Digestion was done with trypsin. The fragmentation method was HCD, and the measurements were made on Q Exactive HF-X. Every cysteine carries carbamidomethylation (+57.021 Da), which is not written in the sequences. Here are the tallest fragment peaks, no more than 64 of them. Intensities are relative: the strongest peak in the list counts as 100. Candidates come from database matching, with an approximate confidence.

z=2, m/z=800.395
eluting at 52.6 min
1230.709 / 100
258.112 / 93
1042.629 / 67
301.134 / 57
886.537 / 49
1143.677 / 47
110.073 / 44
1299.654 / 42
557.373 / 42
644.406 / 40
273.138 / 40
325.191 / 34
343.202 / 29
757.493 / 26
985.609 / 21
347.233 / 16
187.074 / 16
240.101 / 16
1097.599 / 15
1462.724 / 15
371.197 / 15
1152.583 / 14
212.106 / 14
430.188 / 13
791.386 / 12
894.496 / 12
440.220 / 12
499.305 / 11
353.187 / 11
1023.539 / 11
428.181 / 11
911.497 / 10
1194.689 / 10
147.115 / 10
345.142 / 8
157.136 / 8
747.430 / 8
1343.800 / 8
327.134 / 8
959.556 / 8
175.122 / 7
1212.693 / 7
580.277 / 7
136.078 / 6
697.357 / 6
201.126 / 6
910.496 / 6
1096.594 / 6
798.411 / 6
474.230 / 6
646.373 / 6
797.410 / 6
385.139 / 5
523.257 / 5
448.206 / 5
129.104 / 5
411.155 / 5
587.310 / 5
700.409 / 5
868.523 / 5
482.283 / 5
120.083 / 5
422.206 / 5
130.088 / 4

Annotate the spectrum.
m/z 110.073: imm(H)
m/z 120.083: imm(F)
m/z 136.078: imm(Y)
m/z 175.122: y1
m/z 273.138: a2
m/z 301.134: b2
m/z 325.191: internal PQV
m/z 448.206: b3
m/z 482.283: y4-17
m/z 499.305: y4
m/z 646.373: y5
m/z 747.430: y6
m/z 791.386: precursor-18^2
m/z 894.496: y7
m/z 1023.539: y8
m/z 1152.583: y9
m/z 1299.654: y10
m/z 1462.724: y11

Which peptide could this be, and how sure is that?
HYFEEFTFPQVR
Estimated confidence: confident
Apparently also in the isolation window: EGAISTGVEISPISIK/2 at m/z 800.95, with y1 147.115, b2 187.074, b3 258.112, y3 347.233, b4 371.197, y5 557.373, y6 644.406, y7 757.493, y8 886.537, y9 985.609, y10 1042.629, y11 1143.677, y12 1230.709, y13 1343.800